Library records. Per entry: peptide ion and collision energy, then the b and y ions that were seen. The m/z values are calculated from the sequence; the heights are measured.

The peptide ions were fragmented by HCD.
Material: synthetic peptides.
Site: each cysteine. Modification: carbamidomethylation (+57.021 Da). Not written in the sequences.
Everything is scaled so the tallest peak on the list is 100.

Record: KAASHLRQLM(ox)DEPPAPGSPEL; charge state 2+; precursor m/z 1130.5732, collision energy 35
261.145	5	y2
358.197	97	y3
445.229	13	y4
495.267	4	b5
502.251	2	y5
599.304	100	y6
608.352	3	b6
634.332	15	b11 2+
670.341	6	y7
698.854	8	b12 2+
747.380	18	b13 2+
764.453	8	b7
767.393	8	y8
795.906	6	b14 2+
831.425	12	b15 2+
864.446	46	y9
892.511	3	b8
951.973	4	y17 2+
951.978	4	b18 2+
1005.595	5	b9
1065.026	2	b20 2+
1267.658	15	b11
1396.700	12	b12

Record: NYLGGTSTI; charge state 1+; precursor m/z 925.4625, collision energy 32
132.102	3	y1
233.150	18	y2
278.114	100	b2
320.182	8	y3
391.198	99	b3
421.229	3	y4
448.219	8	b4
478.251	3	y5
505.241	9	b5
535.272	13	y6
606.288	16	b6
648.356	15	y7

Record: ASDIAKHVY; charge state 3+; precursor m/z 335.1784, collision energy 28
159.076	19	b2
182.081	67	y1
281.150	29	y2
309.174	7	y5 2+
365.716	49	y6 2+
387.187	14	b4
418.208	64	y3
423.229	30	y7 2+
466.745	100	y8 2+
546.303	31	y4
617.341	100	y5
730.425	29	y6
845.452	7	y7

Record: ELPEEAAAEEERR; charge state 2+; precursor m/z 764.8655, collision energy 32
175.119	14	y1
243.134	4	b2
331.220	13	y2
340.187	1	b3
395.196	1	y6 2+
430.715	2	y7 2+
460.263	5	y3
466.233	13	y8 2+
469.229	1	b4
530.755	13	y9 2+
589.305	5	y4
595.276	2	y10 2+
598.272	1	b5
643.802	100	y11 2+
669.309	1	b6
700.344	27	y12 2+
718.348	2	y5
740.346	2	b7
789.385	3	y6
811.383	1	b8
860.422	3	y7
931.459	4	y8
940.426	1	b9
1060.502	2	y9
1069.468	1	b10
1189.544	2	y10
1198.511	1	b11
1286.597	6	y11
1354.612	4	b12

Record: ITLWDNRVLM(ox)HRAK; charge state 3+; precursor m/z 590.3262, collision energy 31
147.113	16	y1
215.139	23	b2
218.150	2	y2
570.825	21	y9 2+
628.338	28	y10 2+
658.345	4	y5
721.378	80	y11 2+
777.920	100	y12 2+
828.444	78	y13 2+